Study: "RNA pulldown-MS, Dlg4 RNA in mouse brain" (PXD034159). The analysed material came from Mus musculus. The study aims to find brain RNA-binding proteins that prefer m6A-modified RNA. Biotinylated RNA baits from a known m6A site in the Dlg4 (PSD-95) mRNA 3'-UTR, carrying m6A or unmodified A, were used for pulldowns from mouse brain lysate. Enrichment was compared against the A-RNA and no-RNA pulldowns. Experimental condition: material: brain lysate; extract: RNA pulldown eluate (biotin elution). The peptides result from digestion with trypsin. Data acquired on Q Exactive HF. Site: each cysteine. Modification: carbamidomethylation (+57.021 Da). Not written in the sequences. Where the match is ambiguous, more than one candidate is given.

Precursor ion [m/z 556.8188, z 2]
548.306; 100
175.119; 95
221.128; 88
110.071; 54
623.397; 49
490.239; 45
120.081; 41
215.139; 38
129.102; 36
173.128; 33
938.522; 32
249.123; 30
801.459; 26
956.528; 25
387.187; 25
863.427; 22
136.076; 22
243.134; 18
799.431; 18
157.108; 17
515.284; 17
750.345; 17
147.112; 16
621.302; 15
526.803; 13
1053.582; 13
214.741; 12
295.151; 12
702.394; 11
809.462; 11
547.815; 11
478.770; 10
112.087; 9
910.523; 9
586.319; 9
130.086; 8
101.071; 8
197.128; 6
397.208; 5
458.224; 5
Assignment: RFADVIVHR
Confidence in the match: 99%
Mods: none | Bonds covered: 6 of 8 | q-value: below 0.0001 | Organism: Mus musculus
Labelled peaks:
548.306; 100 [precursor-NH3++]
175.119; 95 [y1]
221.128; 88 [unknown]
110.071; 54 [immonium H]
623.397; 49 [y5]
490.239; 45 [b4]
120.081; 41 [immonium F]
215.139; 38 [unknown]
129.102; 36 [unknown]
173.128; 33 [unknown]
938.522; 32 [b8]
249.123; 30 [unknown]
801.459; 26 [b7]
956.528; 25 [y8]
387.187; 25 [unknown]
863.427; 22 [unknown]
136.076; 22 [unknown]
243.134; 18 [unknown]
799.431; 18 [unknown]
157.108; 17 [y1-H2O]
515.284; 17 [unknown]
750.345; 17 [unknown]
147.112; 16 [unknown]
621.302; 15 [unknown]
526.803; 13 [unknown]
1053.582; 13 [unknown]
214.741; 12 [unknown]
295.151; 12 [y2-NH3]
702.394; 11 [b6]
809.462; 11 [y7]
547.815; 11 [precursor-H2O++]
478.770; 10 [y8++]
112.087; 9 [immonium R-NH3]
910.523; 9 [a8]
586.319; 9 [unknown]
130.086; 8 [unknown]
101.071; 8 [unknown]
197.128; 6 [unknown]
397.208; 5 [unknown]
458.224; 5 [unknown]